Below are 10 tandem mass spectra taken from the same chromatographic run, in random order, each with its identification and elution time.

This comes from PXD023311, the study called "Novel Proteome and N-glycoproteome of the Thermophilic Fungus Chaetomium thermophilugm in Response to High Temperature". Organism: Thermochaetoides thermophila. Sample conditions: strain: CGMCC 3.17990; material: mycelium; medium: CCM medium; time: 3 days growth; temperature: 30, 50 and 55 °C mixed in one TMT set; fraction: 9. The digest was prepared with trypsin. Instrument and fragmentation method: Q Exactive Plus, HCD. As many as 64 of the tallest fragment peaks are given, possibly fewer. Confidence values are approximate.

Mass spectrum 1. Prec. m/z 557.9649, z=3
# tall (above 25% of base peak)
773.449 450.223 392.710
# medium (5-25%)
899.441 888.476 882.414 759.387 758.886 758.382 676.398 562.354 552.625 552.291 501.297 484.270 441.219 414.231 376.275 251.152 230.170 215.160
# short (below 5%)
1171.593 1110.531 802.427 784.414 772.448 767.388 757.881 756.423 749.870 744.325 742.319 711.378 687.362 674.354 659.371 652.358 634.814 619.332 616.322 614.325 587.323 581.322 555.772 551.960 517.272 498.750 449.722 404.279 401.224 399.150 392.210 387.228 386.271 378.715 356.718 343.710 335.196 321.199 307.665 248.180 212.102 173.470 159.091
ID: [TMT6plex]-RDPADDPNWK[TMT6plex]
Conf.: confident
Competing matches: none
Ions assigned: immonium W 159.091, int. PN 212.102, tag ion 230.170, b2^2+ 251.152, b4^2+ 335.196, y1 376.275, y4-NH3^2+ 378.715, b1 386.271, y4^2+ 387.228, b5^2+ 392.710, int. DPAD 399.150, b6-H2O^2+ 441.219, b6^2+ 450.223, b2-NH3 484.270, b7^2+ 498.750, b2 501.297, precursor-H2O^3+ 551.960, precursor-NH3^3+ 552.291, precursor-NH3^3+ iso1 552.625, b8^2+ 555.772, y2 562.354, b3-NH3 581.322, y9-H2O^2+ 634.814, b4-NH3 652.358, y3-NH3 659.371, y3 676.398, y4-NH3 756.423, b5-NH3 767.388, y4 773.449, b5 784.414, b6-NH3 882.414, y5 888.476, b6 899.441, b8 1110.531, y8 1171.593
Retention time: 13.9 min

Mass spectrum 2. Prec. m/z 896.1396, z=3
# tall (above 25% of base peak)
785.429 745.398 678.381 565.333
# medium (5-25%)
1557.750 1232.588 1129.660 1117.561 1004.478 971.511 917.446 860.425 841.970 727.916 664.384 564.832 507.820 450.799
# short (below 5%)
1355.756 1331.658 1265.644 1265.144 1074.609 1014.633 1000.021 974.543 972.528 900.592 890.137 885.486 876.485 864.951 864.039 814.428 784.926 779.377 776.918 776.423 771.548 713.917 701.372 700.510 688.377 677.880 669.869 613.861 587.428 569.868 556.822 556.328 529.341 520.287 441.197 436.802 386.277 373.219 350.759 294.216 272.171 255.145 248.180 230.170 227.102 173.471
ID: [TMT6plex]-K[TMT6plex]LAENDPEVDLSGN[Deamidated]GPAFTPR
Conf.: confident
Competing matches: none
Ions assigned: int. PE 227.102, tag ion 230.170, y2-NH3 255.145, y2 272.171, b1^2+ 294.216, b2^2+ 350.759, y3 373.219, b3^2+ 386.277, int. DPEV 441.197, b4^2+ 450.799, b5^2+ 507.820, y4 520.287, b6-H2O^2+ 556.328, b6-NH3^2+ 556.822, b6^2+ 565.333, b1 587.428, b7^2+ 613.861, b8-NH3^2+ 669.869, b8^2+ 678.381, y6 688.377, b2 700.510, b9^2+ 727.916, y7 745.398, b3 771.548, b10-H2O^2+ 776.423, b10-NH3^2+ 776.918, y15^2+ 779.377, b10^2+ 785.429, b11^2+ 841.970, y8 860.425, b12-H2O^2+ 876.485, b12^2+ 885.486, precursor-H2O^3+ 890.137, b4 900.592, y9 917.446, b14^2+ 971.511, b15^2+ 1000.021, y10 1004.478, b5 1014.633, y11 1117.561, b6 1129.660, y12 1232.588, y13 1331.658, b8 1355.756, y15 1557.750
Retention time: 22.0 min

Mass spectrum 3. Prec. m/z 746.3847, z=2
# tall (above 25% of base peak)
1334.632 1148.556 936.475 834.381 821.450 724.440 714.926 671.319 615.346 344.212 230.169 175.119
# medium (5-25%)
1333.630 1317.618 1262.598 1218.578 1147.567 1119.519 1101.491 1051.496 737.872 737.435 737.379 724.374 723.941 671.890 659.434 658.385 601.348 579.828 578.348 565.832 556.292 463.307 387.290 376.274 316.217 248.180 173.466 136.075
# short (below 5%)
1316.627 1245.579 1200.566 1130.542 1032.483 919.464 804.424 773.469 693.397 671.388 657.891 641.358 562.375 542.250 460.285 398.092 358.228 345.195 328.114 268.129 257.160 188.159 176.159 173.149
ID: [TMT6plex]-NPN[Deamidated]DYPTSVVR
Conf.: confident
Competing matches: none
Ions assigned: immonium Y 136.075, y1 175.119, tag ion 230.169, y2-NH3 257.160, a1 316.217, int. PN[Deamidated]D 328.114, b1 344.212, y4 460.285, b3 556.292, y6-NH3 641.358, y6 658.385, b4 671.319, precursor-H2O^2+ 737.379, precursor-NH3^2+ 737.872, y7-NH3 804.424, y7 821.450, b5 834.381, y8 936.475, b7 1032.483, y9 1051.496, b8 1119.519, y10-H2O 1130.542, y10 1148.556, b9-H2O 1200.566, b9 1218.578
Retention time: 15.3 min

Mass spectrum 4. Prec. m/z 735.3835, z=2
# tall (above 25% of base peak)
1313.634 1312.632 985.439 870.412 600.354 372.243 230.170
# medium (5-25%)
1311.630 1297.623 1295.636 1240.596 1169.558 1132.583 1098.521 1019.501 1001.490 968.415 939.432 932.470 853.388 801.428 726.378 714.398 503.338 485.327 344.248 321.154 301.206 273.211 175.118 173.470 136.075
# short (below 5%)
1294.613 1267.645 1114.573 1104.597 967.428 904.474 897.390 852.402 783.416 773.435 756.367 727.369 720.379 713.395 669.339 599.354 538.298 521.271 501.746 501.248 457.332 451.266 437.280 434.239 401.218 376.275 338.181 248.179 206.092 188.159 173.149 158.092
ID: [TMT6plex]-AALN[Deamidated]NSMSLYR
Conf.: confident
Competing matches: none
Ions assigned: immonium Y 136.075, y1-NH3 158.092, y1 175.118, tag ion 230.170, a1 273.211, b1 301.206, y2-NH3 321.154, y2 338.181, a2 344.248, b2 372.243, y3-NH3 434.239, y3 451.266, a3 457.332, b3 485.327, y4-NH3 521.271, y4 538.298, b4 600.354, y5 669.339, b5 714.398, precursor-H2O^2+ 726.378, y6 756.367, a6 773.435, b6-H2O 783.416, b6 801.428, y7-H2O 852.402, y7-NH3 853.388, y7 870.412, a7 904.474, b7 932.470, y8-H2O 967.428, y8-NH3 968.415, y8 985.439, b8-H2O 1001.490, b8 1019.501, y9 1098.521, b9-H2O 1114.573, b9 1132.583, y10 1169.558, a10 1267.645, b10 1295.636
Retention time: 20.8 min

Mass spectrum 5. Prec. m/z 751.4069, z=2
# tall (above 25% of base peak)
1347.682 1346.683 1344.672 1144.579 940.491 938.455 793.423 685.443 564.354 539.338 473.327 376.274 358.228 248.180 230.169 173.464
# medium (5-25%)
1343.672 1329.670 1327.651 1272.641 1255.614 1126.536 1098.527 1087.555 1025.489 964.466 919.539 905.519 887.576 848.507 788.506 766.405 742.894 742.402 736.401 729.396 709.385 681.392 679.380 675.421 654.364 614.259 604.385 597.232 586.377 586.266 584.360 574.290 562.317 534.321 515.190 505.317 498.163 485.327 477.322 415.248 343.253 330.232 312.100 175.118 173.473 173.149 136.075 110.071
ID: [TMT6plex]-QGFFGGN[Deamidated]STK[TMT6plex]
Conf.: confident
Competing matches: none
Ions assigned: tag ion 230.169, a1 330.232, b1 358.228, y1 376.274, b2 415.248, y2 477.322, a3 534.321, b3 562.317, y3 564.354, y4 679.380, a4 681.392, b4 709.385, y5 736.401, precursor-H2O^2+ 742.402, precursor-NH3^2+ 742.894, b5 766.405, y6 793.423, b7 938.455, y7 940.491, b8 1025.489, y8 1087.555, b9 1126.536, y9 1144.579
Retention time: 20.6 min

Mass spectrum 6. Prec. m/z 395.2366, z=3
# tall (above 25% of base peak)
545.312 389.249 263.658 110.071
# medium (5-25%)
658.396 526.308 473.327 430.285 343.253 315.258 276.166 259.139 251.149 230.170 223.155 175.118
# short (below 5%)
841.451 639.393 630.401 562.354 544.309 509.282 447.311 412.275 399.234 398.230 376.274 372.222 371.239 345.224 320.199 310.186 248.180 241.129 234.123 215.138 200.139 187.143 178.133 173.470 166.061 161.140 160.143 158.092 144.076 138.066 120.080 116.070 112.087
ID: [TMT6plex]-ISDIHITR
Conf.: confident
Competing matches: none
Ions assigned: immonium H 110.071, immonium R-NH3 112.087, y1-NH3 158.092, y1 175.118, int. IT-CO 187.143, int. IT 215.138, int. IH-CO 223.155, tag ion 230.170, int. IH 251.149, y2-NH3 259.139, y4^2+ 263.658, y2 276.166, a1 315.258, y5^2+ 320.199, b1 343.253, y3-H2O 371.239, y3-NH3 372.222, y3 389.249, b5^2+ 398.230, b2-H2O 412.275, b2 430.285, y4-NH3 509.282, y4 526.308, b3 545.312, a4 630.401, y5 639.393, b4 658.396, y7 841.451
Retention time: 16.0 min

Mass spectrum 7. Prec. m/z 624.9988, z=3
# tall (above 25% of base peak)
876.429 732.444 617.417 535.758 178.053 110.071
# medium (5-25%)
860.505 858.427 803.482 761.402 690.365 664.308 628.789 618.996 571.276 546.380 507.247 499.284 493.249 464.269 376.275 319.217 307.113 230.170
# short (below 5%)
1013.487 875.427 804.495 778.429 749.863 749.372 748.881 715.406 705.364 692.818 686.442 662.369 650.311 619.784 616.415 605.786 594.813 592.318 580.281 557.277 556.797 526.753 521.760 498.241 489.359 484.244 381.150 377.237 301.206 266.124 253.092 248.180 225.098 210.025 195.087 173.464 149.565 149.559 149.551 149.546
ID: [TMT6plex]-FSPEADHGAN[Deamidated]AGLK[TMT6plex]
Conf.: confident
Competing matches: none
Ions assigned: immonium H 110.071, int. HG 195.087, int. DH-CO 225.098, tag ion 230.170, int. DH 253.092, int. HGA 266.124, y1 376.275, b1 377.237, int. ADHG 381.150, b2 464.269, y2 489.359, b7-H2O^2+ 498.241, y8^2+ 499.284, b7^2+ 507.247, b8-H2O^2+ 526.753, b8^2+ 535.758, y3 546.380, y9^2+ 556.797, b9^2+ 571.276, y10^2+ 592.318, y4 617.417, precursor-H2O^3+ 618.996, b10-H2O^2+ 619.784, b10^2+ 628.789, a4 662.369, b11^2+ 664.308, b4 690.365, b12^2+ 692.818, y12^2+ 705.364, y5 732.444, y13^2+ 748.881, b5 761.402, y6 803.482, y7 860.505, b6 876.429, b7 1013.487
Retention time: 16.3 min

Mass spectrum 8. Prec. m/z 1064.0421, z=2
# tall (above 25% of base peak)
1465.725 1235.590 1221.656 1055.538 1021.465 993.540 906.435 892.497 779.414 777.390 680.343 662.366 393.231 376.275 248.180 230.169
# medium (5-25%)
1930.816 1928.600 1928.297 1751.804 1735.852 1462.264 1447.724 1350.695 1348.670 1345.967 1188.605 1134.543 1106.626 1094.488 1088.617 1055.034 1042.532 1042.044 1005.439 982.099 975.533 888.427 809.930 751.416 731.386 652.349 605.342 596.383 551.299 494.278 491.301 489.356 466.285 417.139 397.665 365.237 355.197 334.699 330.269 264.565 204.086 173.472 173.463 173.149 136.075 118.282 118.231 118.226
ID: [TMT6plex]-YTGEVLTIDEN[Deamidated]GNDK[TMT6plex]
Conf.: confident
Competing matches: none
Ions assigned: immonium Y 136.075, tag ion 230.169, a1 365.237, y1 376.275, b1 393.231, a2 466.285, y2 491.301, b2 494.278, b3 551.299, y3 605.342, a4 652.349, y4 662.366, b4 680.343, a5 751.416, y5 777.390, b5 779.414, y6-H2O 888.427, b6 892.497, y6 906.435, b7-H2O 975.533, b7 993.540, y7 1021.465, precursor-H2O^2+ 1055.034, precursor-NH3^2+ 1055.538, b8-H2O 1088.617, b8 1106.626, y8 1134.543, b9 1221.656, y9 1235.590, y10 1348.670, b10 1350.695, y11 1447.724, b11 1465.725, b14 1751.804
Retention time: 22.9 min

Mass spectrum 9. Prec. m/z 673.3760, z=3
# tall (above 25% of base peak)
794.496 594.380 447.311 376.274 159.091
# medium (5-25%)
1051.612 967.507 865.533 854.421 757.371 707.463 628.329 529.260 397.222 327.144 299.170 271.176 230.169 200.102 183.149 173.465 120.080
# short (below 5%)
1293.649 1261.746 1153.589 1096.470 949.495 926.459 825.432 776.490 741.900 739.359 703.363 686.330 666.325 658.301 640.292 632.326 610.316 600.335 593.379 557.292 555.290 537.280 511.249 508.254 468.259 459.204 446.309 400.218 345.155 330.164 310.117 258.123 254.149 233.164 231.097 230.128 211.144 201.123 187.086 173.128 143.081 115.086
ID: AAGVTEVEPIWASLFAK[TMT6plex]
Conf.: confident
Competing matches: none
Ions assigned: a2 115.086, immonium F 120.080, b2 143.081, immonium W 159.091, int. VT-CO 173.128, int. PI-CO 183.149, b3 200.102, int. VT 201.123, int. PI 211.144, int. WA-CO 230.128, tag ion 230.169, int. TE 231.097, int. WA 258.123, a4 271.176, b4 299.170, int. WAS-H2O 327.144, int. VTE 330.164, int. WAS 345.155, y1 376.274, int. PIW 397.222, b5 400.218, y2 447.311, int. TEVE 459.204, int. PIWA 468.259, b6-H2O 511.249, b6 529.260, int. PIWAS 555.290, y3 594.380, a7 600.335, b7-H2O 610.316, b7 628.329, y4 707.463, b8-H2O 739.359, b8 757.371, y5-H2O 776.490, y5 794.496, b9 854.421, y6 865.533, b10-H2O 949.495, b10 967.507, y7 1051.612, b11 1153.589, y9 1261.746, b13-H2O 1293.649
Retention time: 35.4 min

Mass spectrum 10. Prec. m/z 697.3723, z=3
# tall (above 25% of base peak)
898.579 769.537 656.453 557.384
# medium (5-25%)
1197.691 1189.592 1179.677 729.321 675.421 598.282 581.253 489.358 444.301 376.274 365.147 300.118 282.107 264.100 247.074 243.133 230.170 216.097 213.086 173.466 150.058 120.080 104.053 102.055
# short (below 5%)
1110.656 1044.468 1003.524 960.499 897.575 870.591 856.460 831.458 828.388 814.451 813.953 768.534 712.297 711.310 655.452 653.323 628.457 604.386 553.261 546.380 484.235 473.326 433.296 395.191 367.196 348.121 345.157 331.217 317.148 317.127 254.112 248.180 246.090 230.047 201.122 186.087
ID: [TMT6plex]-TILVIEPDSLANMVTNM
Conf.: confident
Competing matches: none
Ions assigned: immonium E 102.055, immonium M 104.053, y1 150.058, int. AN 186.087, int. SL 201.122, int. PD 213.086, int. TN 216.097, tag ion 230.170, int. IE 243.133, y2-H2O 246.090, y2-NH3 247.074, y2 264.100, int. PDS-H2O 282.107, int. PDS 300.118, int. ANM 317.127, b1 331.217, int. NMV 345.157, y3-NH3 348.121, y3 365.147, b2 444.301, int. PDSLA 484.235, b3 557.384, int. PDSLAN 598.282, a4 628.457, b4 656.453, b5 769.537, b6 898.579, b8 1110.656, b9-H2O 1179.677, b9 1197.691
Retention time: 37.1 min